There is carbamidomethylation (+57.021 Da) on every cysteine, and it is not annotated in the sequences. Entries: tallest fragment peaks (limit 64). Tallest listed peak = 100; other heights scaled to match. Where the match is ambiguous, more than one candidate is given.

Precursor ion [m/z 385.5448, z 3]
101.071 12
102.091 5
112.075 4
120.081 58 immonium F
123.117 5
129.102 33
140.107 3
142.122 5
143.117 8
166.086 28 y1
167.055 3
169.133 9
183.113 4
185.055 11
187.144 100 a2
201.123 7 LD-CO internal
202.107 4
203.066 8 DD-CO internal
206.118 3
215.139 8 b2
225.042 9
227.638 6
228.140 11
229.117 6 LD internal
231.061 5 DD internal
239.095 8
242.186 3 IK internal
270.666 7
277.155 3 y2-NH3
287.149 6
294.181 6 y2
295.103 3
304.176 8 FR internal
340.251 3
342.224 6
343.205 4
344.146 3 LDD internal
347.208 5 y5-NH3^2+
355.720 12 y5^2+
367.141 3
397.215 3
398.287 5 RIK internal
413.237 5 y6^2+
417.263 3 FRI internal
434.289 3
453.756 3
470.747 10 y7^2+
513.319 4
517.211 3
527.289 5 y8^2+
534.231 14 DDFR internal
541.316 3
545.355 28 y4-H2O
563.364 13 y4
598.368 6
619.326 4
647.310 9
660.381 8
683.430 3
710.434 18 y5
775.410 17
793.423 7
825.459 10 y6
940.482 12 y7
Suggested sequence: TLDDFRIKF - 99%
Formula: C54H83N13O15
Theoretical neutral mass: 1153.6132 Da
Cleavages seen: 7 of 8
From protein: Keratin, type I cytoskeletal 9 (KRT9, P35527)
Residues: 235-243
Termini: one end was not made by the enzyme

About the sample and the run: Organism: Homo sapiens. Sample conditions: material: sperm; extract: acid-extracted protamines, gel bands of protamine 1 and 2. Digested with chymotrypsin. Spectrometer: Orbitrap Fusion Lumos.